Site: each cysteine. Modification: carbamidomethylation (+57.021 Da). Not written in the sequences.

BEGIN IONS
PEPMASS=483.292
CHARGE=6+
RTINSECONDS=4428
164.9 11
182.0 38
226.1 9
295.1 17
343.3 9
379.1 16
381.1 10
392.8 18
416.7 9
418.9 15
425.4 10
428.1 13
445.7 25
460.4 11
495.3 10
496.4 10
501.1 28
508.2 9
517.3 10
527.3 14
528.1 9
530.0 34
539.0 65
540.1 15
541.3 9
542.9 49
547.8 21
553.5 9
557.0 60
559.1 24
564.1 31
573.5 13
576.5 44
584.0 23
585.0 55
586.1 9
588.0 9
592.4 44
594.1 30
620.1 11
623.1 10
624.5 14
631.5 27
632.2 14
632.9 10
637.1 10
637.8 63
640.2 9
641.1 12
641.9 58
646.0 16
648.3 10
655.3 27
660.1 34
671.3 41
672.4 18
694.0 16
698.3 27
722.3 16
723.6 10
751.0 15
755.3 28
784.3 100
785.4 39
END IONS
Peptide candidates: {"DAKSKNARLALLLNLSKTPTRETLIK": 0.90}
Matched intensity: 24%
From protein: Eukaryotic translation initiation factor 3 subunit A (tif32, O74760)
Organism: Schizosaccharomyces pombe
Observed mass: 2893.708 Da
Peak labels:
530.0 → y9(2+) or b5
539.0 → y14(3+)
576.5 → y15(3+)
585.0 → b11(2+)
594.1 → y10(2+)
637.8 → y17(3+) or y11(2+)
698.3 → b7-NH3 or b13(2+)
751.0 → y13(2+)
755.3 → b14(2+)

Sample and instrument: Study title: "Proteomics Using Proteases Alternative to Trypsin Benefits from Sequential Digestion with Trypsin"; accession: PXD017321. The sample originates from Schizosaccharomyces pombe OY26. MS instrument: LTQ Orbitrap Elite | fragmentation: CID. Expect fragment mass errors of up to 0.5 m/z.